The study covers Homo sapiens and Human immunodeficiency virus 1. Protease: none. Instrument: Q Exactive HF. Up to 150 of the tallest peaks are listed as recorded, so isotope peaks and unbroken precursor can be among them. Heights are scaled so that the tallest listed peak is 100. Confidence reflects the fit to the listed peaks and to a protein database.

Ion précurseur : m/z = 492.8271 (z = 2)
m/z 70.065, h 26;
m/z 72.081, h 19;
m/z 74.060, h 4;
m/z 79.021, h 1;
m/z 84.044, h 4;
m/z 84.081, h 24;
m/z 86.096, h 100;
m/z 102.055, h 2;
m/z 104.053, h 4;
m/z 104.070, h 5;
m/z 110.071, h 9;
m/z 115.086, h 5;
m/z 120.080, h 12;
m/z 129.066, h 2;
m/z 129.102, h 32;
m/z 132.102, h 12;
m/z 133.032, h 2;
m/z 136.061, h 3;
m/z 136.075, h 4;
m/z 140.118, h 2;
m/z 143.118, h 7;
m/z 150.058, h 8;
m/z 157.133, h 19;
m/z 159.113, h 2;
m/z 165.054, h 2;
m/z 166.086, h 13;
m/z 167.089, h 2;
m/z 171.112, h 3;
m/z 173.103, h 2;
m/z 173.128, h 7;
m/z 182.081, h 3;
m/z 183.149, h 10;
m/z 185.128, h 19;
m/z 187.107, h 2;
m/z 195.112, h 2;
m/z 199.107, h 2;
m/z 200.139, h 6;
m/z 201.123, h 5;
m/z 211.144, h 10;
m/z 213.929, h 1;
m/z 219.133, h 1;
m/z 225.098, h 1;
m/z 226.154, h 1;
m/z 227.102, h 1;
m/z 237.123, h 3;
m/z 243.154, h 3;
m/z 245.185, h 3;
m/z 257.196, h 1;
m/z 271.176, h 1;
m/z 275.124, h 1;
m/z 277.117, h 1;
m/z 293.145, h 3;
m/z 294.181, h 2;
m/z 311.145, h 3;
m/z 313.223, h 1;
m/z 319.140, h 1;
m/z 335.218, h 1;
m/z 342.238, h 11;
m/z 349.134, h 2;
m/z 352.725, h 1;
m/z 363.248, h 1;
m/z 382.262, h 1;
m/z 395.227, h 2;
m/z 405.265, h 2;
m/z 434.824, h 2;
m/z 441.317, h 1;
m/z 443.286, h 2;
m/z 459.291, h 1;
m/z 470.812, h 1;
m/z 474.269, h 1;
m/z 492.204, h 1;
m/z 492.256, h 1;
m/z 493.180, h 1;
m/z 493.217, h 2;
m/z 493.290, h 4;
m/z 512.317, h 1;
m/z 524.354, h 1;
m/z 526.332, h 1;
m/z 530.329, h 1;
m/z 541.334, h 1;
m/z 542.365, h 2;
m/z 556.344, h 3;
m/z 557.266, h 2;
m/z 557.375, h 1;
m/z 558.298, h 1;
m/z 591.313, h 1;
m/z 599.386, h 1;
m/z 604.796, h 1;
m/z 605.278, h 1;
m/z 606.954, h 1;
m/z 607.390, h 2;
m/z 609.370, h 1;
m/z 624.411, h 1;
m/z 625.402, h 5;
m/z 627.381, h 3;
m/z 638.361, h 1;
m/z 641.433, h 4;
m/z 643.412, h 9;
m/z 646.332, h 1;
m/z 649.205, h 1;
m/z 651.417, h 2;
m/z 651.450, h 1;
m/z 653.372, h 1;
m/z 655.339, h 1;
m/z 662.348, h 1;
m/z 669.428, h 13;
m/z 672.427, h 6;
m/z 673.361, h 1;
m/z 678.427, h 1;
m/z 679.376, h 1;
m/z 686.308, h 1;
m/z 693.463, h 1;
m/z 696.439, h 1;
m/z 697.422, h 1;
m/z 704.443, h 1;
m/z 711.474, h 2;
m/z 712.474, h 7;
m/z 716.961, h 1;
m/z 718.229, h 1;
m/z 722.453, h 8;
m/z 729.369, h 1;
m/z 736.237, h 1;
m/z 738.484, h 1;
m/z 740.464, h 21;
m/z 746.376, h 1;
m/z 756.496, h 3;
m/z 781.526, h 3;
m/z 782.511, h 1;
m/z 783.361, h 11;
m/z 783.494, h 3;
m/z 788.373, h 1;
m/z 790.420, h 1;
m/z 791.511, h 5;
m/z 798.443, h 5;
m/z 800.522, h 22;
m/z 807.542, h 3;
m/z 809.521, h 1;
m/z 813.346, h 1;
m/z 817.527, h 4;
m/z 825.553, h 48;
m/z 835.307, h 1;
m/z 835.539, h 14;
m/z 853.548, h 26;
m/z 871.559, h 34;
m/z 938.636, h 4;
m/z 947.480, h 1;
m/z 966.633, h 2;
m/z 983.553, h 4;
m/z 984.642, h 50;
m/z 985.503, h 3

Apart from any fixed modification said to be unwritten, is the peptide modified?
No, there is none to report.

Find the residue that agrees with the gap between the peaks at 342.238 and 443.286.
The two peaks differ by 101.048; this matches threonine (T), residue mass 101.048.

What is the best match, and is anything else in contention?
IAKKTTPLL (very strong)

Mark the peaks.
70.065: P immonium, 74.060: T immonium, 84.081: K-17 immonium, 86.096: L/I immonium, 132.102: y1, 157.133: a2, 171.112: int TP-28, 183.149: int PL-28, 185.128: b2, 199.107: int TP, 200.139: int AK, 211.144: int PL, 245.185: y2, 257.196: int KK, 313.223: b3, 342.238: y3, 441.317: b4, 443.286: y4, 459.291: int KKTT, 524.354: b5-18, 542.365: b5, 625.402: b6-18, 643.412: b6, 672.427: y6, 712.474: a7, 722.453: b7-18, 740.464: b7, 782.511: y7-18, 783.494: y7-17, 800.522: y7, 825.553: a8, 835.539: b8-18, 853.548: b8, 871.559: y8, 984.642: prec

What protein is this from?
Regulator of nonsense transcripts 3B (UPF3B, Q9BZI7, Homo sapiens), residues 193 to 201.

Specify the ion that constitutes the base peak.
Peak at m/z 86.096, assigned L/I immonium: the immonium ion of leucine or isoleucine.

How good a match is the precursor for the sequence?
The m/z calculates to 492.8262, so the error is +1.8 ppm.